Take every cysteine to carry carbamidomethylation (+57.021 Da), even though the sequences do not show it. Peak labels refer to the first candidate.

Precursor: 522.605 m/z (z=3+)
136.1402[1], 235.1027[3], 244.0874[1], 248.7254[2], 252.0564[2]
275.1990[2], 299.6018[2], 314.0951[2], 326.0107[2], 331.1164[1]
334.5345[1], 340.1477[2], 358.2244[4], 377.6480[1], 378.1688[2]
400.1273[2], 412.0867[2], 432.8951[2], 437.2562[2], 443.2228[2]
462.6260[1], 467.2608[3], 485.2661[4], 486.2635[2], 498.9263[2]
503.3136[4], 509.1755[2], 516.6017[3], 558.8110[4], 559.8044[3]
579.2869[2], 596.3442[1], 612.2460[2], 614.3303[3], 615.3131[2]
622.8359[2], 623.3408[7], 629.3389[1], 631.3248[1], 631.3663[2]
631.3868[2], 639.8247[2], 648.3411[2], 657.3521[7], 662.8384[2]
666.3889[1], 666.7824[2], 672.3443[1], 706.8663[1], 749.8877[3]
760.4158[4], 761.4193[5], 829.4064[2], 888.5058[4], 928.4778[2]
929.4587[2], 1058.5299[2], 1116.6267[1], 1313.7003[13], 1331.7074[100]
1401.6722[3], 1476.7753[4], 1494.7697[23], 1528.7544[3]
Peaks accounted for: b2 = 235.1027 | internal QDLK = 485.2661 | y12+++ = 498.9263 | y4 = 503.3136 | precursor-H2O+++ = 516.6017 | y9++ = 558.8110 | y10-NH3++ = 614.3303 | y10++ = 622.8359 | y5 = 631.3868 | y11-H2O++ = 657.3521 | y6 = 760.4158 | y7 = 888.5058 | y9 = 1116.6267 | y11-H2O = 1313.7003 | y11 = 1331.7074 | b12-H2O = 1401.6722 | y12-H2O = 1476.7753 | y12 = 1494.7697
Putative peptide: AYSQDLKEQVEKK (confidence 0.99)
Modifications: none; Theoretical neutral mass: 1564.8097 Da; Matched intensity: 67%; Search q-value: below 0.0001; Neutral mass: 1564.793 Da

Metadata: The digest was prepared with trypsin.